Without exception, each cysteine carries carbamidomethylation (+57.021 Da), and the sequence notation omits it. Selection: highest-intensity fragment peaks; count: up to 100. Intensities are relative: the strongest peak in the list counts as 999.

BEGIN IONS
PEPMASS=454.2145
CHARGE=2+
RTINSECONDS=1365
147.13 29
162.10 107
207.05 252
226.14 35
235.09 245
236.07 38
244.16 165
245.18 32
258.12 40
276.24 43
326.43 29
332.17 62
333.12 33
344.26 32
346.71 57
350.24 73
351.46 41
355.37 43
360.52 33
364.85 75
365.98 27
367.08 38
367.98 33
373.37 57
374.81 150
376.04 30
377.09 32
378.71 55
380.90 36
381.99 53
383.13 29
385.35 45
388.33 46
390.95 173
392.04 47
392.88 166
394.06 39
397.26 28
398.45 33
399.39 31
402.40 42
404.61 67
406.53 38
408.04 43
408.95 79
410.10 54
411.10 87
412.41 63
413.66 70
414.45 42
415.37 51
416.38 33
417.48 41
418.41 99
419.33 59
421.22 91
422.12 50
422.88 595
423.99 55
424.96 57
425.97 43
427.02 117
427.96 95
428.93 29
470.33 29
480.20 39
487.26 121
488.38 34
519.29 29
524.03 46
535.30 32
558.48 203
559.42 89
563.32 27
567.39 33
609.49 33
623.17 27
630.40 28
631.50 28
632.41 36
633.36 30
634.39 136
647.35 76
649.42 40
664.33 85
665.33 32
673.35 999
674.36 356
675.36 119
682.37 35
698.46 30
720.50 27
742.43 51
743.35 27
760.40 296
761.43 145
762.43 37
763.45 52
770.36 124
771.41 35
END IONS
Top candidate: FSDANEPK
Probability correct: 0.90
Modified residues: none
Precursor mass error: +6.8 ppm
Intensity explained: 39%
Bond coverage: 7 of 7
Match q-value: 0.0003
Protein: Impact N-terminal domain-containing protein (mhp394, Q600R0)
Location: 63-70
Taxon: Mesomycoplasma hyopneumoniae
Order not fixed by the main ion series: none
Fragment annotation:
mz,ion
147.13,y1
207.05,a2
235.09,b2
244.16,y2 or y4 2+
332.17,b3-H2O
350.24,b3
421.22,b4
487.26,y4
488.38,y4 isotope
535.30,b5
558.48,y5
559.42,y5 isotope
664.33,b6
665.33,b6 isotope
673.35,y6
674.36,y6 isotope
742.43,y7-H2O
760.40,y7

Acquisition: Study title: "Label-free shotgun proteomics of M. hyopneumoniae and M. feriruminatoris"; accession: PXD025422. The study's record names Mesomycoplasma hyopneumoniae 232 and Mycoplasma feriruminatoris. Experimental condition: strain: 232; material: cells; medium: Hayflick medium without glucose with 0.5% sodium pyruvate; time: 48 h growth. Digestion enzyme: trypsin. Acquisition details: instrument LTQ Orbitrap Velos, fragmentation CID. Fragment tolerance: 0.5 m/z.